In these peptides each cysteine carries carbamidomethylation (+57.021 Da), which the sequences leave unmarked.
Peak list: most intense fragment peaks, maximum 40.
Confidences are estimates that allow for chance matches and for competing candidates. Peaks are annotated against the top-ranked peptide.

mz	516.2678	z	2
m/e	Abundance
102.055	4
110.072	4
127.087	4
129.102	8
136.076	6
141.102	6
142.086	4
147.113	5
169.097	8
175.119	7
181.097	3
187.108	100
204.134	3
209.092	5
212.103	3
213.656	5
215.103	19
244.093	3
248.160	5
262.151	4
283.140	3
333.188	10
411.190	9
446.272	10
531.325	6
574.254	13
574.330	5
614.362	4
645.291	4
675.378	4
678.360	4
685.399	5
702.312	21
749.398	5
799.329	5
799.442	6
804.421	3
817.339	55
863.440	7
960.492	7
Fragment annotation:
175.119: y(1)
531.325: y(5)
678.360: y(6)
749.398: y(7)
863.440: y(8)
960.492: y(9)
169.097: b(2)
283.140: b(3)
614.362: y(6)-64
685.399: y(7)-64
799.442: y(8)-64
141.102: a(2)
Peptide: APNAM[Oxidation]ATAIR (prob. 0.90)
Formula: C42H74N14O14S; Calculated mass: 1030.5230 Da; Mass error: -1.9 ppm; Backbone bonds with an ion: 6 of 9

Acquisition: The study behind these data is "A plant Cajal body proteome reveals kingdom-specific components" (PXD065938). Organism(s): Nicotiana benthamiana. Protein cleavage by trypsin. Multiply charged fragments may be listed at their singly charged m/z, since the data were charge-deconvoluted.